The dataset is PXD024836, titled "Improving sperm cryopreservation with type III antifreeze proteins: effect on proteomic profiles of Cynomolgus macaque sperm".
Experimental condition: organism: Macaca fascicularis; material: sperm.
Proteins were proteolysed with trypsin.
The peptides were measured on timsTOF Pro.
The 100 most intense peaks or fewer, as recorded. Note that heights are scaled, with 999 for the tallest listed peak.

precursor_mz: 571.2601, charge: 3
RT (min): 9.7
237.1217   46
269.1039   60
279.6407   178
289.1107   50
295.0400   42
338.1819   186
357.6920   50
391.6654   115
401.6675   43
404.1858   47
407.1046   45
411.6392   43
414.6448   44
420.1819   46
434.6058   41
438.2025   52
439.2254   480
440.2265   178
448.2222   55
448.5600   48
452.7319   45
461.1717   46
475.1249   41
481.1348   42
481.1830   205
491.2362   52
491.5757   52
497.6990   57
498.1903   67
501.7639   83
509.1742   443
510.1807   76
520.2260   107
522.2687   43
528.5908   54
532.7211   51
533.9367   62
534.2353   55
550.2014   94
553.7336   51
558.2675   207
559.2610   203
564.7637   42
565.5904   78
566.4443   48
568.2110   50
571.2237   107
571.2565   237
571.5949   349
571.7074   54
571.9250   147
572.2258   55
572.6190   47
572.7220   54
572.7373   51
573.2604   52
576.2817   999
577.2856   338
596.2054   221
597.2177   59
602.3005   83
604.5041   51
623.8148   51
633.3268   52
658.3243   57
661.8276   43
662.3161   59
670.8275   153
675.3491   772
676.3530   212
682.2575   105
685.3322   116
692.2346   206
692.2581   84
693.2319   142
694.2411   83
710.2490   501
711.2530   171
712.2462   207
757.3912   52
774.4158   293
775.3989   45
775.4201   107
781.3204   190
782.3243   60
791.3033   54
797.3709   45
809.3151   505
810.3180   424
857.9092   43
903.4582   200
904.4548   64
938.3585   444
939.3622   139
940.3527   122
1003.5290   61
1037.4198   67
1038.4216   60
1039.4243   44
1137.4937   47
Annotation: y2 +YR at 338.1819, y3 +T at 439.2254, y4 +H at 576.2817, y5 +V at 675.3491, y6 +V at 774.4158, y7 +E at 903.4582, y8 2+ +V at 501.7639, y10 2+ +SN at 602.3005, y11 2+ +H at 670.8275, y12 3+ +M at 491.2362, b4 at 509.1742, b5 +S at 596.2054, b6 +N at 710.2490, b7 +V at 809.3151, b8 +E at 938.3585, b9 +V at 1037.4198, y4-H2O at 558.2675, y4-NH3 at 559.2610, y4-H2O 2+ at 279.6407, y5-NH3 at 658.3243, y6-NH3 at 757.3912, y11-H2O 2+ at 661.8276, y11-NH3 2+ at 662.3161, b6-H2O at 692.2346, b7-H2O at 791.3033, b8-NH3 2+ at 461.1717, a4 at 481.1830, a5 at 568.2110, a6 at 682.2575, a7 at 781.3204, prec-NH3 3+ at 565.5904, prec 3+ at 571.2565, int MH at 269.1039, int HSNV at 438.2025, y3 13C at 440.2265, b4 13C at 510.1807, prec 3+ 13C at 571.5949, prec 3+ 13C2 at 571.9250, y4 13C at 577.2856, y5 13C at 676.3530, b6-H2O 13C at 693.2319, b6-H2O 13C2 at 694.2411, b6 13C at 711.2530, y6 13C at 775.4201, a7 13C at 782.3243, b7 13C at 810.3180, y7 13C at 904.4548, b8 13C at 939.3622, b9 13C at 1038.4216, b9 13C2 at 1039.4243
Sequence: [-18.0106]-EEMHSNVEVVHTYR
Estimated confidence: more likely than not, 75%
Close rivals: none found
Neutral mass: 1710.758 Da